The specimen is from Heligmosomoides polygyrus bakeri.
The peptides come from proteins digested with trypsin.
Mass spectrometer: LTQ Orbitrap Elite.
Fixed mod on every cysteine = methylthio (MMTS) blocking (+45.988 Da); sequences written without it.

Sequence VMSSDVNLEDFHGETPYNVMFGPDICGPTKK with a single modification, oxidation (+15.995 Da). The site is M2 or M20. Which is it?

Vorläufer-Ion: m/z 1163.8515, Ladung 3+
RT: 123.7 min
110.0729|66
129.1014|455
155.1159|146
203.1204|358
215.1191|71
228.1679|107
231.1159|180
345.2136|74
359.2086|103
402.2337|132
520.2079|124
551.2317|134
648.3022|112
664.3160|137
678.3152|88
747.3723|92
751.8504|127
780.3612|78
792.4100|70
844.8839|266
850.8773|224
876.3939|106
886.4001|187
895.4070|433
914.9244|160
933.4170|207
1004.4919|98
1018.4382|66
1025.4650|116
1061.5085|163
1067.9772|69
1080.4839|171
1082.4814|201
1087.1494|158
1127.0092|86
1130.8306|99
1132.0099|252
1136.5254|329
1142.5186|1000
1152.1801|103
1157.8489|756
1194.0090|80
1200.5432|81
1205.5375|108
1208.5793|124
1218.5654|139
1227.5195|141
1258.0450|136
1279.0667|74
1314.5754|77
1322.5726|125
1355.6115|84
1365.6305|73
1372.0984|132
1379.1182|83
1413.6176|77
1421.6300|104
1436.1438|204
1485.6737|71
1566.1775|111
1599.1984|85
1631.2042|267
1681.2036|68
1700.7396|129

The residue carrying it is M20: VMSSDVNLEDFHGETPYNVM(ox)FGPDICGPTKK. Modification at M20 explains b2 at 231.1159, y16(2+) at 914.9244 and y25(2+) at 1436.1438; modification at M2 does not.

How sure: 99%
What each peak is: 110.07 Imm-H, 129.10 y1-H2O, 203.12 a2, 231.12 b2, 520.21 b5, 678.32 y12(2+), 792.41 y7, 914.92 y16(2+), 1004.49 y9, 1018.44 b18(2+), 1061.51 y10, 1067.98 b19(2+), 1087.15 y29(3+), 1127.01 y20(2+), 1130.83 y30(3+), 1142.52 p-CH4SO(3+), 1157.85 p-H2O(3+), 1200.54 y21(2+), 1208.58 y11, 1258.05 y22(2+), 1322.57 y23(2+), 1355.61 y12, 1379.12 y24(2+), 1413.62 b13-H2O, 1436.14 y25(2+), 1485.67 y26(2+)